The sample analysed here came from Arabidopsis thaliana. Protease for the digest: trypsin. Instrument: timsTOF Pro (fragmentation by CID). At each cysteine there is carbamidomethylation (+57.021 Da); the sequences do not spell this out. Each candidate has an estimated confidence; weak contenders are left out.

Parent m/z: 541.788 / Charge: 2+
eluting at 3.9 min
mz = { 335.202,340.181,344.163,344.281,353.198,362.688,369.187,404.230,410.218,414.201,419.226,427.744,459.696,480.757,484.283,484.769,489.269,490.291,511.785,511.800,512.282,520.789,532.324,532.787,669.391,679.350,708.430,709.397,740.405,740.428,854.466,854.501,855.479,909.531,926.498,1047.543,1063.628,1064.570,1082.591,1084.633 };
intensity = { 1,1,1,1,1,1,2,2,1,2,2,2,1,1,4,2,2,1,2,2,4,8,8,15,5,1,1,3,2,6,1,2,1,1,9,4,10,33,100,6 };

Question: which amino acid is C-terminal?
Residue: arginine (R).

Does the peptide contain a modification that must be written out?
Negative.

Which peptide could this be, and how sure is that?
DLNAHKQTR
Probability: 99%

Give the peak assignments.
y3 404.230
y4 532.324
y5 669.391
y5^2 335.202
y6 740.405
y7 854.466
y7^2 427.744
y8^2 484.283
b4 414.201
b6 679.350
b6^2 340.181
y7-NH3^2 419.226
precursor-H2O^2 532.787